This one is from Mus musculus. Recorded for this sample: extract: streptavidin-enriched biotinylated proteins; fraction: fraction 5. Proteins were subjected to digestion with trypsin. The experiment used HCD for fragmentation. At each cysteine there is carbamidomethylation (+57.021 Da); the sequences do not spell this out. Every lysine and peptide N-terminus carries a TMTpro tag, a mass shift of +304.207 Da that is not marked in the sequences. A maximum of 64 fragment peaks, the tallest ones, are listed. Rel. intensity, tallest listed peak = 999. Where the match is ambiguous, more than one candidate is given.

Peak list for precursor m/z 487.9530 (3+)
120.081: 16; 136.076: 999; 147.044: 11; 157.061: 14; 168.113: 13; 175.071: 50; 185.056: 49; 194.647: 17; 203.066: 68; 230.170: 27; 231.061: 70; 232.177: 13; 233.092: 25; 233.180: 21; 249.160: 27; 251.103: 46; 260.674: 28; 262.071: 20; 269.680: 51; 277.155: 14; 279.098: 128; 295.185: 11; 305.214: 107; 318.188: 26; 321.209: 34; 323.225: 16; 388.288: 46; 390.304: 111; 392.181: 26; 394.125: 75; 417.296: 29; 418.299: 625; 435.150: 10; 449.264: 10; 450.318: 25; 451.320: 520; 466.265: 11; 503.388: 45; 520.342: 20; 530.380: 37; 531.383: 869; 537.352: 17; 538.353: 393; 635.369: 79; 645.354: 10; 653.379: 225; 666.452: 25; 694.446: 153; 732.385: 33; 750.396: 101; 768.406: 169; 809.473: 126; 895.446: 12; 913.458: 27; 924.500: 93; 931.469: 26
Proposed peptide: IIYDDSK [secure, 99%]
PTMs: only the fixed ones | Backbone bonds with an ion: 6 of 6 | Protein: Guanylate cyclase soluble subunit beta-1 (Gucy1b1, O54865) | Protein positions: 41-47 | Species: Mus musculus | Observed mass: 1460.837 Da
Identified fragments: 136.076 is Y immonium, 175.071 is DS-CO internal, 185.056 is DS-H2O internal, 203.066 is DS internal, 231.061 is DD internal, 249.160 is IY-CO internal, 251.103 is YD-CO internal, 260.674 is y2-H2O^2, 269.680 is y2^2, 277.155 is IY internal, 279.098 is YD internal, 305.214 is whole tag, 318.188 is y3-H2O^2, 390.304 is a1, 392.181 is IYD internal, 394.125 is YDD internal, 418.299 is b1, 451.320 is y1, 503.388 is a2, 520.342 is y2-H2O, 531.383 is b2, 538.353 is y2, 635.369 is y3-H2O, 653.379 is y3, 666.452 is a3, 694.446 is b3, 750.396 is y4-H2O, 768.406 is y4, 809.473 is b4, 913.458 is y5-H2O, 924.500 is b5, 931.469 is y5